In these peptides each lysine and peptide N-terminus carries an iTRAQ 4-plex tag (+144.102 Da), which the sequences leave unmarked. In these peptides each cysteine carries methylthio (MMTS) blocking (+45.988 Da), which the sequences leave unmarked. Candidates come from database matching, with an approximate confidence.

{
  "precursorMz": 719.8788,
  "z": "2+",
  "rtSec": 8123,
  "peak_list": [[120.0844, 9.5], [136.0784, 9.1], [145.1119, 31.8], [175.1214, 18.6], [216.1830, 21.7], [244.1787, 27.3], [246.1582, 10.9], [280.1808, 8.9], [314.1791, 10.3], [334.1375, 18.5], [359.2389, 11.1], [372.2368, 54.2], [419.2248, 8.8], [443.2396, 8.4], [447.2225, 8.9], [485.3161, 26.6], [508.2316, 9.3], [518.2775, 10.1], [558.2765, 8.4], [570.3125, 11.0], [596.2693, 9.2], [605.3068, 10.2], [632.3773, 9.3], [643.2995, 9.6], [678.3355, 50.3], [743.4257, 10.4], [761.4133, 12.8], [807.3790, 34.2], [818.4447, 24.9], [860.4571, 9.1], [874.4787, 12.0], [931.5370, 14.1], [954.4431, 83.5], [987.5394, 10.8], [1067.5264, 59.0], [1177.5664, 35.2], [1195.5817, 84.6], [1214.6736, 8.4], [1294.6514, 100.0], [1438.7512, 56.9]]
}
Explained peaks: 175.1214 is y1 +R, 246.1582 is y2 +A, 359.2389 is y3 +I, 508.2316 is y4 +C, 678.3355 is y6 +GI, 807.3790 is y7 +E, 954.4431 is y8 +F, 1067.5264 is y9 +I, 1195.5817 is y10 +Q, 244.1787 is b1 +V, 372.2368 is b2 +Q, 485.3161 is b3 +I, 632.3773 is b4 +F, 761.4133 is b5 +E, 818.4447 is b6 +G, 931.5370 is b7 +I, 1177.5664 is y10-18, 743.4257 is b5-18, 216.1830 is a1, 1438.7512 is precursor, 334.1375 is internal-FEG, 447.2225 is internal-IFEG
Possible sequences:
#1 VQIFEGICIAR	99%
Formula: C61[13C]3H107N16[15N]O16S2
Theoretical neutral mass: 1437.7594 Da
Error: -11.4 ppm
Cleavages seen: 10 of 10
Residues the ladder does not order: none

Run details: The analysed material came from Acidithiobacillus ferrooxidans ATCC 53993. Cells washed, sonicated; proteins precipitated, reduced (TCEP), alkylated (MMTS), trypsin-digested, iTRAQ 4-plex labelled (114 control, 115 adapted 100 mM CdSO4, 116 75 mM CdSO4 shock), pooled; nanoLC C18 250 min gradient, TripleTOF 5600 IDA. Conditions of this sample: strain: ATCC 53993; material: cells; itraq mix: control (114), adapted to 100 mM CdSO4 (115), 60 min shock in 75 mM CdSO4 (116). Protease: trypsin. Run on TripleTOF 5600.